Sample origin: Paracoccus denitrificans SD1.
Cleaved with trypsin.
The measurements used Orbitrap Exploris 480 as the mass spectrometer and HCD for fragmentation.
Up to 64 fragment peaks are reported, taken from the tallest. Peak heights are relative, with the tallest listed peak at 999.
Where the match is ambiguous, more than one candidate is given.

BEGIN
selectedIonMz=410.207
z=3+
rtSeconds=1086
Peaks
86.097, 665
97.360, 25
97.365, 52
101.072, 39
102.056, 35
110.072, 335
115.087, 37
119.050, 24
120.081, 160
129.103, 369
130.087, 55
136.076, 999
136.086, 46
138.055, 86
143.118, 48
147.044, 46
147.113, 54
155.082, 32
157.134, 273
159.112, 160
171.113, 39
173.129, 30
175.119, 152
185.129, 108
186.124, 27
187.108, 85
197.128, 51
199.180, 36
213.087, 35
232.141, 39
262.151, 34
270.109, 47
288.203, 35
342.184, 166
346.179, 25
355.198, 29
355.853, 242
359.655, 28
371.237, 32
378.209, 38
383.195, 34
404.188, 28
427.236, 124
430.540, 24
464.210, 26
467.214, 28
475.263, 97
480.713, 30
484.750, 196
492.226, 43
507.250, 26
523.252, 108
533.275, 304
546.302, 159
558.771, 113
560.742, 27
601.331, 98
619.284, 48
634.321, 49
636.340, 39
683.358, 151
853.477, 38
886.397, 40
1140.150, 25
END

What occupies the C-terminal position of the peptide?
That is arginine (R).

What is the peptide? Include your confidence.
YPDGIHAQTAR (0.99)

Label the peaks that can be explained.
175.12 [y1], 475.26 [y4], 546.30 [y5], 683.36 [y6], 342.18 [y6(2+)], 427.24 [y8(2+)], 484.75 [y9(2+)], 533.28 [y10(2+)], 355.85 [y10(3+)], 492.23 [b9(2+)], 143.12 [internal-GI-CO], 171.11 [internal-GI], 213.09 [internal-PD], 270.11 [internal-PDG], 383.20 [internal-PDGI], 86.10 [imm. L/I], 101.07 [imm. Q], 110.07 [imm. H], 136.08 [imm. Y]